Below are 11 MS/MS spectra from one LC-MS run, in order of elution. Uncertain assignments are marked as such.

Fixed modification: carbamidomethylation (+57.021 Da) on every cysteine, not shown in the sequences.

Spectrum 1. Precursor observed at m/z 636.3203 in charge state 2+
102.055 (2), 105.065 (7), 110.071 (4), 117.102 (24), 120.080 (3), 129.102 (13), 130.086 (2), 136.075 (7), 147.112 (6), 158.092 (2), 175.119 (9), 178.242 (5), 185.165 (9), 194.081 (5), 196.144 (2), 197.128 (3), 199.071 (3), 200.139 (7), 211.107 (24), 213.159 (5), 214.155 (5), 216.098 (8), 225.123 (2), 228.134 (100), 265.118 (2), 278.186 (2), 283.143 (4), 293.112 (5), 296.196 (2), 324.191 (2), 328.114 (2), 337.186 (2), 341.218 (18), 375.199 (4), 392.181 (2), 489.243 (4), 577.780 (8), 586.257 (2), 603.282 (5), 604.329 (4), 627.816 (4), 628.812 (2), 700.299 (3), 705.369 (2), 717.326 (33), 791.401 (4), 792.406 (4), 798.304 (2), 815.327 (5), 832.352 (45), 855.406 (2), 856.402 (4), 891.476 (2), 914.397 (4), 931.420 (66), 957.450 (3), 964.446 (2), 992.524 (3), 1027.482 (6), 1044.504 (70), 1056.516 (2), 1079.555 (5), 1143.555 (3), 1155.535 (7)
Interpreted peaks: y1 = 175.119, y3 = 375.199, y4 = 489.243, y5 = 603.282, y6 = 717.326, y7 = 832.352, y8 = 931.420, y9 = 1044.504, b2 = 228.134, b3 = 341.218, y1-NH3 = 158.092, y5-NH3 = 586.257, y6-NH3 = 700.299, y7-NH3 = 815.327, y8-NH3 = 914.397, y9-NH3 = 1027.482, y10-NH3 = 1155.535, y10-H2O++ = 577.780, b2-NH3 = 211.107, b3-NH3 = 324.191, a2 = 200.139, int(IV-CO) = 185.165, int(IV) = 213.159
Possible identities:
1. VQIVDNNNGE[Methyl]R (90%)
Chemical formula: C51H86N18O20

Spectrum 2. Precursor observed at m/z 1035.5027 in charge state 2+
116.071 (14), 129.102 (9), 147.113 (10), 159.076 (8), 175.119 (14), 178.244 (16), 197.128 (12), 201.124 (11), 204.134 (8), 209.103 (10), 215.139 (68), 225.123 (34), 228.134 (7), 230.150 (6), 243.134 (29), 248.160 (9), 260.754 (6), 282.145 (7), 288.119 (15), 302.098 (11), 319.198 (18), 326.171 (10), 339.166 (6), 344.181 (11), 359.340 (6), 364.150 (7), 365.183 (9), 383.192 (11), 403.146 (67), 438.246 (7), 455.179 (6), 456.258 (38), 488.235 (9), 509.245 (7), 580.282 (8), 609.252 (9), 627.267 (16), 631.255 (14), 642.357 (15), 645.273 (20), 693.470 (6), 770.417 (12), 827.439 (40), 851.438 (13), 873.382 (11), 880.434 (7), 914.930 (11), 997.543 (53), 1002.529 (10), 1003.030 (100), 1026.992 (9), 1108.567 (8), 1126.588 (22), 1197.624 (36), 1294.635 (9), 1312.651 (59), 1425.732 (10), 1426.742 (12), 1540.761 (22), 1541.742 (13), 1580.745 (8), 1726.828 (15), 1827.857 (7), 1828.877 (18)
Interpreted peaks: y1 = 147.113, y2 = 248.160, y3 = 319.198, y4 = 456.258, y6 = 642.357, y8 = 770.417, y9 = 827.439, y11 = 997.543, y12 = 1126.588, y13 = 1197.624, y14 = 1312.651, y15 = 1425.732, y16 = 1540.761, y18 = 1726.828, y19 = 1827.857, b2 = 243.134, b3 = 344.181, b6 = 645.273, b8 = 873.382, y1-H2O = 129.102, y2-H2O = 230.150, y4-H2O = 438.246, y12-H2O = 1108.567, y14-H2O = 1294.635, b2-H2O = 225.123, b3-H2O = 326.171, b4-H2O = 383.192, b6-H2O = 627.267, a1 = 116.071, a2 = 215.139, prec-NH3++ = 1026.992, int(TG) = 159.076, int(VT) = 201.124, int(HA) = 209.103, int(GLG) = 228.134, int(TGE) = 288.119, int(GED) = 302.098, int(TGED) = 403.146, y15 iso1 = 1426.742
Possible identities:
1. [Acetyl]-TVTGEDIDAEGLGGASVHATK (85%)
Chemical formula: C86H140N24O35

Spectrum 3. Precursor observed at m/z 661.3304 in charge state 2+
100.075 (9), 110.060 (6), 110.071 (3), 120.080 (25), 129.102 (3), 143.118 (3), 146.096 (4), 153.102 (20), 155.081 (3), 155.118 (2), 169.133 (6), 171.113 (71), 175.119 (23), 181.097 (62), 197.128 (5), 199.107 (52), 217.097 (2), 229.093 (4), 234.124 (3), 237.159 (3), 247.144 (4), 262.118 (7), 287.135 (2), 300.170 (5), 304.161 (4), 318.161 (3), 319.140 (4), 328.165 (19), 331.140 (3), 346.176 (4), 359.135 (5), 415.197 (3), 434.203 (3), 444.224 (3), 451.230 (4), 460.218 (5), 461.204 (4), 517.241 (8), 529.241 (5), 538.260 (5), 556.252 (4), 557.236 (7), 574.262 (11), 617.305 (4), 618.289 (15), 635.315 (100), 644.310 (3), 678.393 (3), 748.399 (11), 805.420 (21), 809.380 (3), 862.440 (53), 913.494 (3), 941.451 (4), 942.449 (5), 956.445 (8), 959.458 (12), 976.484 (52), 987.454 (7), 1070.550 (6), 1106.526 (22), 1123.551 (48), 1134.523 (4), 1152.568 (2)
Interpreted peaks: y1 = 175.119, y2 = 304.161, y3 = 451.230, y4 = 538.260, y5 = 635.315, y6 = 748.399, y7 = 805.420, y8 = 862.440, y9 = 976.484, y10 = 1123.551, b2 = 199.107, b3 = 346.176, b4 = 460.218, b5 = 517.241, b6 = 574.262, y2-NH3 = 287.135, y3-NH3 = 434.203, y5-H2O = 617.305, y5-NH3 = 618.289, y9-NH3 = 959.458, y10-NH3 = 1106.526, b2-H2O = 181.097, b3-H2O = 328.165, b6-H2O = 556.252, b6-NH3 = 557.236, a2 = 171.113, int(NGG) = 229.093, int(FN-CO) = 234.124, int(FN) = 262.118, int(FNG) = 319.140, int(PSFE) = 461.204, imm F = 120.080
Possible identities:
1. [Delta:H(2)C(2)]-ATFNGGLPSFER (85%)

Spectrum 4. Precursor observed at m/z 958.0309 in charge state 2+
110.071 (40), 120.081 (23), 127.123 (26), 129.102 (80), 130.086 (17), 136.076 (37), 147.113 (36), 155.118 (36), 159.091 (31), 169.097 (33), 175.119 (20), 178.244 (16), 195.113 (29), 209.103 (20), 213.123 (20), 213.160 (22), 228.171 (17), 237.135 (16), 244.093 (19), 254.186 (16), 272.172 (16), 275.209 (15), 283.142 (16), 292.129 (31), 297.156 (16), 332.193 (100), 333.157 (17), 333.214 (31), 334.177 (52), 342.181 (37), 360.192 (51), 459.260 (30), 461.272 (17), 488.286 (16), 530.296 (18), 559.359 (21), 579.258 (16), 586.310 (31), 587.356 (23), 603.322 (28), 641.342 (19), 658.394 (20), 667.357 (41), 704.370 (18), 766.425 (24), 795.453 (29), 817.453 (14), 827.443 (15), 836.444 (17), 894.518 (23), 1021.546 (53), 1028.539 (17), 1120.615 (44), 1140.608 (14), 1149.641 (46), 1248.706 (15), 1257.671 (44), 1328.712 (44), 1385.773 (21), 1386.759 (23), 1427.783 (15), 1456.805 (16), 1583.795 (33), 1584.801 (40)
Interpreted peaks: no ion series assigned
Possible identities: unknown

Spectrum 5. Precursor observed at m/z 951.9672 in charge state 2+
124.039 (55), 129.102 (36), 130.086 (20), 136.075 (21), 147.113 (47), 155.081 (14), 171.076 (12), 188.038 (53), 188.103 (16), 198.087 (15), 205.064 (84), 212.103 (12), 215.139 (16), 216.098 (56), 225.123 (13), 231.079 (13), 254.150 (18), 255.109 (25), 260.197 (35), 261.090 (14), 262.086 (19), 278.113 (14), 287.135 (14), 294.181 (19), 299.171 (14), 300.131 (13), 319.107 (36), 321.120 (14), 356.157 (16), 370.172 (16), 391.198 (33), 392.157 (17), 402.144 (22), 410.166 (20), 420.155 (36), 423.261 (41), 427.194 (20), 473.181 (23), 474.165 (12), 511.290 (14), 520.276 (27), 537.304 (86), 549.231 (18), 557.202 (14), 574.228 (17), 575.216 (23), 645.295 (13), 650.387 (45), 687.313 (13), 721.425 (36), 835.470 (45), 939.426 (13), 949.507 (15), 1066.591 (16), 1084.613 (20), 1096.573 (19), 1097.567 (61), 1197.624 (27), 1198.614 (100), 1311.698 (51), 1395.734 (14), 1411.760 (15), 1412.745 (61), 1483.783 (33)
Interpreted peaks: y1 = 147.113, y2 = 260.197, y3 = 423.261, y4 = 537.304, y5 = 650.387, y6 = 721.425, y7 = 835.470, y9 = 1097.567, y10 = 1198.614, y11 = 1311.698, y12 = 1412.745, y13 = 1483.783, b2 = 205.064, b3 = 319.107, b4 = 420.155, y1-H2O = 129.102, y1-NH3 = 130.086, y4-NH3 = 520.276, b3-CH4SO = 255.109, b4-CH4SO = 356.157, b4-H2O = 402.144, b5-CH4SO = 427.194, b5-H2O = 473.181, b5-NH3 = 474.165, b6-H2O = 574.228, b6-NH3 = 575.216, b7-H2O = 687.313, a4 = 392.157, int(NT-CO) = 188.103, int(NT-H2O) = 198.087, int(TL) = 215.139, int(NT) = 216.098, int(M[Oxidation]N) = 262.086, int(NY) = 278.113, int(NTA) = 287.135, int(NAL) = 299.171, int(LNY) = 391.198, imm Y = 136.075
Possible identities:
1. GM[Oxidation]NTATLTFN[Deamidated]NALNYLK (65%)

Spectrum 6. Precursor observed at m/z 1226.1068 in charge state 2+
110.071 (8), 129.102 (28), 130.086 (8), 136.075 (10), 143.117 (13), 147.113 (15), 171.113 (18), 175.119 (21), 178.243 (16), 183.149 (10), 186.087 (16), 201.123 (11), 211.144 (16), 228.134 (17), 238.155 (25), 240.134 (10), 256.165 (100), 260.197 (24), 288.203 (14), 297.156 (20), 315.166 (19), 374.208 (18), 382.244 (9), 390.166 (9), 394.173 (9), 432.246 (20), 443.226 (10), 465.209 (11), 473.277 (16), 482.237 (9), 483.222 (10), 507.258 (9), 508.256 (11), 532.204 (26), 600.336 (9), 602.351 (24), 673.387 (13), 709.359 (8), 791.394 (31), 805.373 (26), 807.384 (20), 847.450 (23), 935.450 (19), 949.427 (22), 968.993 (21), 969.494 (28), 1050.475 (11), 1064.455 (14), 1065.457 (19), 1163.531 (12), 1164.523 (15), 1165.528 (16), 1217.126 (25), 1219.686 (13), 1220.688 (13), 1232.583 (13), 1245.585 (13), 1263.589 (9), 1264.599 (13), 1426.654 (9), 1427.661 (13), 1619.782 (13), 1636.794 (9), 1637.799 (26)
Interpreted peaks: no ion series assigned
Possible identities: no confident match

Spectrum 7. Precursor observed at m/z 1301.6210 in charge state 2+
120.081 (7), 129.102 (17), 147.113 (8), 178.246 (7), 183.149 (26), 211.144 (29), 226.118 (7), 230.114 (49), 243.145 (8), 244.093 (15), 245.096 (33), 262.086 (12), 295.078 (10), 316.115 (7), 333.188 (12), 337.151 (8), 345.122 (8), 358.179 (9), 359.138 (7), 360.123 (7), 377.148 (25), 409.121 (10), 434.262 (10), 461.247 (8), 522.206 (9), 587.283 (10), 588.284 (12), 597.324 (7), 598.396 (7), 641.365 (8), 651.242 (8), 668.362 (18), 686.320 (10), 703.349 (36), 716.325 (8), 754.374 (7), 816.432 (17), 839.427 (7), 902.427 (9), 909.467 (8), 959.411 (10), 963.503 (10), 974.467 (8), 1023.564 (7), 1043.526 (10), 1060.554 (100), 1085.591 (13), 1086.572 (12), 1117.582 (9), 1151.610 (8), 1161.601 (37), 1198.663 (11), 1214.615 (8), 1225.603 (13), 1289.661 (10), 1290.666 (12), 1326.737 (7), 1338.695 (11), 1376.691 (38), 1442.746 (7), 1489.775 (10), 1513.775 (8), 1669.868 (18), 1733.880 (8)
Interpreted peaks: no ion series assigned
Possible identities: not identified

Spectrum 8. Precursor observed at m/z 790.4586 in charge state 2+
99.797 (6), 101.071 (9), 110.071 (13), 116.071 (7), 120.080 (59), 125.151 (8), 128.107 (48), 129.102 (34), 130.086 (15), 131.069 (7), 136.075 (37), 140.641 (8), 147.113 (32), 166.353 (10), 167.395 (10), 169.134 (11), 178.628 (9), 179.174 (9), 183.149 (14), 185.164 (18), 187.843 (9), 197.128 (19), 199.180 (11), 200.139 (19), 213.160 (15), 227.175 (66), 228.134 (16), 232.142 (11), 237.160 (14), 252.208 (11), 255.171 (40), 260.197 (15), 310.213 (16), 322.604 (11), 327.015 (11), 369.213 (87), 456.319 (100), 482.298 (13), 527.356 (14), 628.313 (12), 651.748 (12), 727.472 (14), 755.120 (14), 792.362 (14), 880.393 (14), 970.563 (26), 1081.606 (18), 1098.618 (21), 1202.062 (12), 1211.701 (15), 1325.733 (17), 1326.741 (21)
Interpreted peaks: y1 = 147.113, y2 = 260.197, y4 = 456.319, y5 = 527.356, y7 = 727.472, y9 = 970.563, y10 = 1098.618, y11 = 1211.701, y12 = 1325.733, b2 = 255.171, b3 = 369.213, b4 = 482.298, y1-H2O = 129.102, y1-NH3 = 130.086, b2-H2O = 237.160, a1 = 128.107, a2 = 227.175, int(PV-CO) = 169.134, int(VI-CO) = 185.164, int(PV) = 197.128, int(NI-CO) = 200.139, int(VI) = 213.160, int(NI) = 228.134, int(PVI) = 310.213, imm Q = 101.071, y12 iso1 = 1326.741
Possible identities:
1. [Acetyl]-IVNIQNESLAPVIK (80%)

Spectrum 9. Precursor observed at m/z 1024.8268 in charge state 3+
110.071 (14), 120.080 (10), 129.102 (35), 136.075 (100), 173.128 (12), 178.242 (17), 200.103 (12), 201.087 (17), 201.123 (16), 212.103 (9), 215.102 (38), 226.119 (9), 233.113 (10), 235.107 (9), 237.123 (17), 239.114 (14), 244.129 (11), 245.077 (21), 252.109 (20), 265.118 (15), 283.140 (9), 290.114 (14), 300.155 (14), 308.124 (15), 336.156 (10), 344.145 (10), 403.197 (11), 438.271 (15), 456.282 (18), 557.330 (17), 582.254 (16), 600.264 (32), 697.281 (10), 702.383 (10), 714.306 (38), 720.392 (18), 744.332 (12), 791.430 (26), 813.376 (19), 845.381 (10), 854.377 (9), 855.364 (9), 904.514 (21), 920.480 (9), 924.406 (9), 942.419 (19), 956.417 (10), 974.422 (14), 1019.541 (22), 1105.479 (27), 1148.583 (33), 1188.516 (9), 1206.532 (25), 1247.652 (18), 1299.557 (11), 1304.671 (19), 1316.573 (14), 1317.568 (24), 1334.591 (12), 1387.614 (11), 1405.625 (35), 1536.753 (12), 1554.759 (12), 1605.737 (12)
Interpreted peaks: y5 = 600.264, y6 = 714.306, y7 = 813.376, y8 = 942.419, y9 = 1105.479, y10 = 1206.532, y11 = 1334.591, y12 = 1405.625, y14 = 1605.737, b2 = 215.102, b4 = 456.282, b5 = 557.330, b6 = 720.392, b7 = 791.430, b8 = 904.514, b9 = 1019.541, b10 = 1148.583, b11 = 1247.652, b12 = 1304.671, b14 = 1554.759, y2-H2O = 201.087, y3-H2O = 344.145, y5-H2O = 582.254, y6-NH3 = 697.281, y8-H2O = 924.406, y10-H2O = 1188.516, y11-H2O = 1316.573, y11-NH3 = 1317.568, y12-H2O = 1387.614, b4-H2O = 438.271, b6-H2O = 702.383, b14-H2O = 1536.753, int(SI-CO) = 173.128, int(AQ) = 200.103, int(SI) = 201.123, int(YA) = 235.107, int(TY-CO) = 237.123, int(HT) = 239.114, int(DK) = 244.129, int(DE) = 245.077, int(NH) = 252.109, int(TY) = 265.118, int(GYS-H2O) = 290.114, int(ALD) = 300.155, int(GYS) = 308.124, int(TYA) = 336.156, imm H = 110.071, imm Y = 136.075
Possible identities:
1. VDKLTYALDEVGYSIAQTYEVNHTE[Methyl]EA (55%)
2. VDKLTYALDEVGYSIAQTYEVNHTEE[Methyl]A (35%)
Positional isomers that this scan does not fully resolve.

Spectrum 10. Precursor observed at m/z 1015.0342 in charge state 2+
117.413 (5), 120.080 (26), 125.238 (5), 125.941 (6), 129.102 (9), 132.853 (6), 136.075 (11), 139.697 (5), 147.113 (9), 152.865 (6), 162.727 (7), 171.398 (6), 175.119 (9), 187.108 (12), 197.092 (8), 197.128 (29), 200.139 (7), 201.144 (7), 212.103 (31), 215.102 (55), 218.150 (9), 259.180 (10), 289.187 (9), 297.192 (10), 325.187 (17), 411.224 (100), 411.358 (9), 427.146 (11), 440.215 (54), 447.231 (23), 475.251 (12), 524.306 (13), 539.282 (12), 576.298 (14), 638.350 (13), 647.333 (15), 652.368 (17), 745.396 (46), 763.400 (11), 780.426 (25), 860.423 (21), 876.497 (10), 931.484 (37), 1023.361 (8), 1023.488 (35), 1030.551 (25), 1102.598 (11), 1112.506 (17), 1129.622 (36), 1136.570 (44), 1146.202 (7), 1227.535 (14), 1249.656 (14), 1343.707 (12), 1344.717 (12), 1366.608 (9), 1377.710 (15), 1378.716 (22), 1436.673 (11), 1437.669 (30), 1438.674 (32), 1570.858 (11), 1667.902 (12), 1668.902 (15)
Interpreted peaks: y1 = 175.119, y4 = 447.231, y8 = 745.396, y9 = 860.423, y10 = 1023.488, y11 = 1136.570, y12 = 1249.656, y13 = 1377.710, b2 = 197.128, b4 = 411.224, b5 = 524.306, b6 = 652.368, b7 = 780.426, b7-NH3 = 763.400, imm Y = 136.075, y13 iso1 = 1378.716
Possible identities:
1. [Delta:H(2)C(2)]-IGVDLQQIIYDGGAIGSQR (85%)

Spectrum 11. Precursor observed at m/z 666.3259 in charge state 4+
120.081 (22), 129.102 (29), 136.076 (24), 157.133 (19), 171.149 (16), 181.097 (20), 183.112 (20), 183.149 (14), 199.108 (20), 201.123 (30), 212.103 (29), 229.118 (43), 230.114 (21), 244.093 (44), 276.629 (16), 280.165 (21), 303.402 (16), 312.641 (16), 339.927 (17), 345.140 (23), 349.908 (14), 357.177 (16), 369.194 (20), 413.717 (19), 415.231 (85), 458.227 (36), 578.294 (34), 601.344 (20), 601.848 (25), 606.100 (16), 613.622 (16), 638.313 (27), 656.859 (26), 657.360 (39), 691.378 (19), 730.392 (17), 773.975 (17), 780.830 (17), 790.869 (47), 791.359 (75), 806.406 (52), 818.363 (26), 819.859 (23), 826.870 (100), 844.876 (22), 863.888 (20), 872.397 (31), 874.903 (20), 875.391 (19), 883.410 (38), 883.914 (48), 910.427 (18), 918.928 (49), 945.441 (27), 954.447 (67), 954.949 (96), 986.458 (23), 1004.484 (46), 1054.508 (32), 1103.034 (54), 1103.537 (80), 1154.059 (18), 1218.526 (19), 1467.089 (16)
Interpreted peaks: y4 = 415.231, y5 = 578.294, y6 = 691.378, y7 = 806.406, y13++ = 791.359, y14++ = 826.870, y15++ = 883.410, y16++ = 918.928, y17++ = 954.447, y19++ = 1054.508, y20++ = 1103.034, b2 = 229.118, b3 = 357.177, b4 = 458.227, y1-H2O = 129.102, y14-NH3++ = 818.363, y15-NH3++ = 874.903, y16-NH3++ = 910.427, y17-H2O++ = 945.441, b6-H2O = 638.313, a2 = 201.123, int(TP-H2O) = 181.097, int(TP) = 199.108, int(PN) = 212.103, int(QT) = 230.114, int(DQ) = 244.093, int(DQT) = 345.140, imm F = 120.081, imm Y = 136.076, y15++ iso1 = 883.914, y17++ iso1 = 954.949, y20++ iso1 = 1103.537
Possible identities:
1. LDQTPTVAAIAAFQDYLDLYPNGK with a potassium ion in place of a proton (+37.956 Da); the site is not settled (90%)

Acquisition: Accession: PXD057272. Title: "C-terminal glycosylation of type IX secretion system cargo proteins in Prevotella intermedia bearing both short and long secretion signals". The analysed material came from Prevotella intermedia ATCC 25611 = DSM 20706. The protease here was trypsin. Acquisition was done on Orbitrap Fusion Lumos.